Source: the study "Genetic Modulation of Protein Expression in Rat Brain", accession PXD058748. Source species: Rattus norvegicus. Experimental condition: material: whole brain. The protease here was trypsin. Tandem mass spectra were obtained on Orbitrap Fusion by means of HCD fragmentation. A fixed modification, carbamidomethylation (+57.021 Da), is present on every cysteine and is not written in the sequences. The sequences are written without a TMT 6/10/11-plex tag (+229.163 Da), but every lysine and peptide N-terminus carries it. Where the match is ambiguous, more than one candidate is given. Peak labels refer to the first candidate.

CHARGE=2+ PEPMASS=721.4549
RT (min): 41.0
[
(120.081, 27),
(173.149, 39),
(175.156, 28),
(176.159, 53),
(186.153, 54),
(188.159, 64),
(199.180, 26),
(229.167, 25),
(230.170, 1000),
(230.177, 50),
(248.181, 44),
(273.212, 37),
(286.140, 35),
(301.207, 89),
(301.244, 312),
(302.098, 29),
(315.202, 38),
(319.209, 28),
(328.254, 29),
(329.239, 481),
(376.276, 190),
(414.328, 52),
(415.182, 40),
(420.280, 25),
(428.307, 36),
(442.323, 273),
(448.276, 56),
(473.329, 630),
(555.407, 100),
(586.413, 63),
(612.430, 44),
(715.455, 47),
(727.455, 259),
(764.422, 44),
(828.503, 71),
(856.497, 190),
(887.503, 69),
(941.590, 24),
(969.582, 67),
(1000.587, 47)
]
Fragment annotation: 376.28 y1, 473.33 y2, 586.41 y3, 715.46 y4, 887.50 y6, 1000.59 y7, 329.24 b1, 442.32 b2, 555.41 b3, 612.43 b4, 727.46 b5, 856.50 b6, 969.58 b7, 301.24 a1, 414.33 a2, 828.50 a6, 941.59 a7, 286.14 LGD internal, 302.10 GDE internal, 415.18 LGDE internal, 230.17 whole tag
Possible identities:
  VILGDELPK - 0.99
Theoretical neutral mass: 1440.8958 Da
Mass error: -0.4 ppm
Share of listed intensity explained: 84%
Cleavages seen: 8 of 8
Precursor neutral mass: 1440.895 Da